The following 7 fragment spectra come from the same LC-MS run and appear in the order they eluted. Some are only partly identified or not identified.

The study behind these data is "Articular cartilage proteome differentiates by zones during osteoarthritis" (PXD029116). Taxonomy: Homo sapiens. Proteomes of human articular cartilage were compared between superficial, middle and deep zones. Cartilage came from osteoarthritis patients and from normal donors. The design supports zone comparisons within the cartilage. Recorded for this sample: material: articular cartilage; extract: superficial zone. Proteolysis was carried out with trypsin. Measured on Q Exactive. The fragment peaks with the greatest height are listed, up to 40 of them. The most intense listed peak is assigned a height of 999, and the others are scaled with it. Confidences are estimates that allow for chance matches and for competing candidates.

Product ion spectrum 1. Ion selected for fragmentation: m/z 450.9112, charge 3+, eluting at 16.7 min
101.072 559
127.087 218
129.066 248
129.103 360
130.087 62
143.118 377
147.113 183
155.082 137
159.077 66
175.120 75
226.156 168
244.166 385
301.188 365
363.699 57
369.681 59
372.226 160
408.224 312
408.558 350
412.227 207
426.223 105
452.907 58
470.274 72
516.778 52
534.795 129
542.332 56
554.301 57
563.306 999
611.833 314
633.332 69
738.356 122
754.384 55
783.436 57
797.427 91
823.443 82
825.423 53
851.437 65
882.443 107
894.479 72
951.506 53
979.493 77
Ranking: {"GAPGERGPSGLAGPK": 0.99}
Peak assignments: y(12)++ 563.306, a(2) 101.072, y(2) 244.166, y(3) 301.188, y(1)-H2O 129.103, y(13)+++ iso1 408.558, y(13)++ 611.833, y(13)+++ 408.224, b(2) 129.066, int(PG-CO) 127.087, y(1) 147.113, y(2)-H2O 226.156, y(4) 372.226, int(PG) 155.082, y(11)++ 534.795, b(11) 979.493, y(10)++ 470.274, y(1)-NH3 130.087, y(9) 783.436, y(12)-H2O++ 554.301, y(6) 542.332, a(11) 951.506

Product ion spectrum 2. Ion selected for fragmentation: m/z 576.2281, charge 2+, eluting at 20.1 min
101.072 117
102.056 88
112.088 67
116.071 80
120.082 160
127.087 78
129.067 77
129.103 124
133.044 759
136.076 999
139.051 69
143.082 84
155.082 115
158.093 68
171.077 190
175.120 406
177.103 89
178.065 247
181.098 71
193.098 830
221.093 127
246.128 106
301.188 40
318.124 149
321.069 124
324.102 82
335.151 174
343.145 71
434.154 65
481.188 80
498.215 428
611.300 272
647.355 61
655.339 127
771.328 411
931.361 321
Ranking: {"GYC(+57.02)C(+57.02)IYC(+57.02)R": 0.99}
Peak assignments: Imm-Y 136.076, a(2) 193.098, Imm-C(cam) 133.044, y(3) 498.215, y(5) 771.328, y(1) 175.120, y(6) 931.361, y(4) 611.300, y(2) 335.151, y(2)-NH3 318.124, b(2) 221.093, int(C(+57.02)C(+57.02)) 321.069, int(YC(+57.02)) 324.102, y(3)-NH3 481.188, y(1)-NH3 158.093, Imm-R-NH3 112.088, int(C(+57.02)C(+57.02)I) 434.154

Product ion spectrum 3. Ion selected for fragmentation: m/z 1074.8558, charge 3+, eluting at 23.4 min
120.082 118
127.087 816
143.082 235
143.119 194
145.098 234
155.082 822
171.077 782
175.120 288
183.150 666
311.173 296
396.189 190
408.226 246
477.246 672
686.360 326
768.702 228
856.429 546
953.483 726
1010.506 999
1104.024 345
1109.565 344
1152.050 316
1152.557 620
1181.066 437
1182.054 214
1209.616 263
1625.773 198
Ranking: no peptide assigned

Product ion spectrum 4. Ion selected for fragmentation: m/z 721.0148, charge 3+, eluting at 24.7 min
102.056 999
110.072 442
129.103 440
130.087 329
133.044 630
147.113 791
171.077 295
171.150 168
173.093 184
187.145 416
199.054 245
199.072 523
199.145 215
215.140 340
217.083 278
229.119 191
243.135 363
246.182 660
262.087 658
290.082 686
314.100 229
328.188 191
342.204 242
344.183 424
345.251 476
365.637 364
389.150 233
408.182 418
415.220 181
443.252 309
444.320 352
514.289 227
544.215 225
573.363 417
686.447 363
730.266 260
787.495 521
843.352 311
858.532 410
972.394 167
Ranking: {"C(+57.02)EVM(+15.99)HGIEDSEATLEVVVK": 0.95}
Peak assignments: Imm-E 102.056, y(1) 147.113, b(2) 290.082, y(2) 246.182, a(2) 262.087, a(1) 133.044, int(SE-H2O) 199.072, y(7) 787.495, y(3) 345.251, Imm-H 110.072, y(1)-H2O 129.103, int(TLE) 344.183, y(5) 573.363, int(TL-CO) 187.145, y(8) 858.532, b(6)++ 365.637, y(6) 686.447, int(IE) 243.135, y(4) 444.320, int(TL) 215.140, y(1)-NH3 130.087, b(7) 843.352, int(TLEV) 443.252, int(SE) 217.083, b(6) 730.266, int(LEV) 342.204, b(3) 389.150, b(9)++ 544.215, int(VV) 199.145, int(EVV) 328.188, int(EV) 229.119, int(AT) 173.093, int(EATL) 415.220, int(VV-CO) 171.150, b(8) 972.394

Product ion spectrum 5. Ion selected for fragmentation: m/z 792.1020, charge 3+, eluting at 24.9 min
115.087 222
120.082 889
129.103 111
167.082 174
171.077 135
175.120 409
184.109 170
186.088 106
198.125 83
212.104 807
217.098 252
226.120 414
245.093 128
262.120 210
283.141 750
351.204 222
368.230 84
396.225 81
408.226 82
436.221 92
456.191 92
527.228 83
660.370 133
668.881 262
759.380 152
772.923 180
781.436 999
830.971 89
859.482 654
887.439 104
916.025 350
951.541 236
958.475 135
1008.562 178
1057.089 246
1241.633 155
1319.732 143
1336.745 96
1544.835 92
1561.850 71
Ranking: {"FNPNAIGVPQPYLNKLNYRR": 0.90}
Peak assignments: y(12)++ 781.436, Imm-F 120.082, int(NP) 212.104, int(PNA) 283.141, y(14)++ 859.482, int(PQ) 226.120, y(1) 175.120, y(15)++ 916.025, y(10)++ 668.881, y(18)++ 1057.089, y(16)++ 951.541, b(2) 262.120, y(12)-NH3++ 772.923, y(17)++ 1008.562, int(NP-CO) 184.109, y(10)-NH3 1319.732, y(10)-NH3++ 660.370, b(2)-NH3 245.093, int(NA) 186.088, y(10) 1336.745, y(12)-NH3 1544.835, b(4)-NH3 456.191, y(13)++ 830.971, b(5)-NH3 527.228, int(PQ-CO) 198.125, int(PNAI) 396.225

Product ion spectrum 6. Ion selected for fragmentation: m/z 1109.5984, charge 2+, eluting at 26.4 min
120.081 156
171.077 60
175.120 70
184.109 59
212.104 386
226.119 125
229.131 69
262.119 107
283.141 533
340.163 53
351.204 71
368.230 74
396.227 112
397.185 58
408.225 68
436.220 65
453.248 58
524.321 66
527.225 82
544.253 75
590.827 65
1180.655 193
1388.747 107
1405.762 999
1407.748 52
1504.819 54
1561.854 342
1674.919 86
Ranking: {"FNPNAIGVPQPYLNKLNYR": 0.90}
Peak assignments: y(11) 1405.762, int(PNA) 283.141, int(NP) 212.104, y(13) 1561.854, y(9) 1180.655, Imm-F 120.081, int(PQ) 226.119, int(PNAI) 396.227, b(2) 262.119, y(11)-NH3 1388.747, y(14) 1674.919, b(5)-NH3 527.225, b(5) 544.253, y(1) 175.120, y(9)++ 590.827, int(NP-CO) 184.109, int(PNAIG) 453.248, int(NPNA) 397.185, y(12) 1504.819

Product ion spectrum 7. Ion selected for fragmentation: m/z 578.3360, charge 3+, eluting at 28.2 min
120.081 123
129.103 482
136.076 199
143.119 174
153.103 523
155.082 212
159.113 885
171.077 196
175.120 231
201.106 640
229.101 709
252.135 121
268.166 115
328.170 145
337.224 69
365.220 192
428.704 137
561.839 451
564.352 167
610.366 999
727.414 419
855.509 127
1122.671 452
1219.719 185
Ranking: {"SVPMVPPGIKYLYLR": 0.90}
Peak assignments: y(10)++ 610.366, a(2) 159.113, int(PM) 229.101, int(PM-CO) 201.106, y(9) 1122.671, y(9)++ 561.839, y(5) 727.414, y(1) 175.120, int(PG) 155.082, Imm-Y 136.076, int(PPGI) 365.220, y(10) 1219.719, y(4) 564.352, int(VPM) 328.170, y(6) 855.509, int(PPG) 252.135, int(PGI) 268.166